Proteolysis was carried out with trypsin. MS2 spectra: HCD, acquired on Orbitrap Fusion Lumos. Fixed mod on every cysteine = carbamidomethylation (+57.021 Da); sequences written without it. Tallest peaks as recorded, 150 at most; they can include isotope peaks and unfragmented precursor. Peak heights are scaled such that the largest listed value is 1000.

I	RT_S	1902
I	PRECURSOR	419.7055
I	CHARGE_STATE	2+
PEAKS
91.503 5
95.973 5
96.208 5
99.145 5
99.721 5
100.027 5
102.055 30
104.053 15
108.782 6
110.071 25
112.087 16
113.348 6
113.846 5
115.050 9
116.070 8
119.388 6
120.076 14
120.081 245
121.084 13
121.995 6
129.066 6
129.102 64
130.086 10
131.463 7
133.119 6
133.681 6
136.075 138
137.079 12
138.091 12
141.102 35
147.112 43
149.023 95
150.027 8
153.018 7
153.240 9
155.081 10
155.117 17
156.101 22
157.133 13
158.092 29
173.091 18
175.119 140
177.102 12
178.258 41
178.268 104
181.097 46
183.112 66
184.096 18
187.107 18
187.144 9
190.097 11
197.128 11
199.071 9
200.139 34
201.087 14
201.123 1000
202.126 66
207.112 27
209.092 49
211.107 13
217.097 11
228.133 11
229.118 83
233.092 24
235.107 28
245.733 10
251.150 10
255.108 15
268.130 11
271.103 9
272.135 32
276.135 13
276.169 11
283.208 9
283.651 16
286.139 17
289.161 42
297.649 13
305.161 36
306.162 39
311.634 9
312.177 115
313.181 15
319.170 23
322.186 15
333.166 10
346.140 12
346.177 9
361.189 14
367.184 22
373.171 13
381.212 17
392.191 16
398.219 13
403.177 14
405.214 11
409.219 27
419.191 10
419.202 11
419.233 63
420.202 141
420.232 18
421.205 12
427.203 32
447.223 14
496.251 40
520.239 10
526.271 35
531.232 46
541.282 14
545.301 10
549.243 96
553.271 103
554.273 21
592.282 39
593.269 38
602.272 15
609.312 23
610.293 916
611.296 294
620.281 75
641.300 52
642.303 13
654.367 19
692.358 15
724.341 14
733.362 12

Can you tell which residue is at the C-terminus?
R, that is, arginine.

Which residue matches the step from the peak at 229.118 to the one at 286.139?
Spacing 57.021 -> glycine (G), residue mass 57.021.

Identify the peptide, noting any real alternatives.
  DLGGSSFR - 99%

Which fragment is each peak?
112.087 imm R-17, 115.050 int GG, 120.081 imm F, 121.084 imm F isotope, 158.092 y1-17, 175.119 y1, 201.123 a2, 202.126 a2 isotope, 207.112 int SF-28, 211.107 b2-18, 217.097 int SF-18, 228.133 int LGG, 229.118 b2, 235.107 int SF, 268.130 b3-18, 286.139 b3, 305.161 y2-17, 322.186 y2, 392.191 y3-17, 409.219 y3, 496.251 y4, 553.271 y5, 554.273 y5 isotope, 592.282 y6-18, 593.269 y6-17, 610.293 y6, 611.296 y6 isotope

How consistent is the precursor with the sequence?
m/z (calc) = 419.7063; error = -1.9 ppm.